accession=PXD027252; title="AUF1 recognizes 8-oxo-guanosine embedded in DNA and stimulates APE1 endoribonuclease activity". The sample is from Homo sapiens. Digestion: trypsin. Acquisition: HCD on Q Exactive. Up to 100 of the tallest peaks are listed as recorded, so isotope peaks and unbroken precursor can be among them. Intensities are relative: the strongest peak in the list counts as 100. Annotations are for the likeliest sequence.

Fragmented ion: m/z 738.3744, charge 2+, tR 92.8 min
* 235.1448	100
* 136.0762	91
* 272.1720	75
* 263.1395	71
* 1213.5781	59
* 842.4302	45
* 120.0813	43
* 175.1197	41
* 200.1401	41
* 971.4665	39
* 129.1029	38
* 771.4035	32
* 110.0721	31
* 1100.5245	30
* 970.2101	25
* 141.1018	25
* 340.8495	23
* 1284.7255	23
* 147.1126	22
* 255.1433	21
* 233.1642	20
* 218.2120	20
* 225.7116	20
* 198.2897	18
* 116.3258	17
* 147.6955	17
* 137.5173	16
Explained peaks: 175.1197 y1 +R | 272.1720 y2 +P | 771.4035 y6 | 842.4302 y7 +A | 1100.5245 y9 +EE | 263.1395 b2 +YV | 255.1433 y2-NH3 | 235.1448 a2 | 136.0762 imm Y
Putative peptide: YVLEEAEQLEPR (near certain)
Modifications: none
Elemental formula: C65H102N16O23
Calculated monoisotopic mass: 1474.7304 Da
Source protein: Pre-mRNA-splicing factor 38A (PRPF38A, Q8NAV1)
Order taken from the database: Y1-V2, E7-E10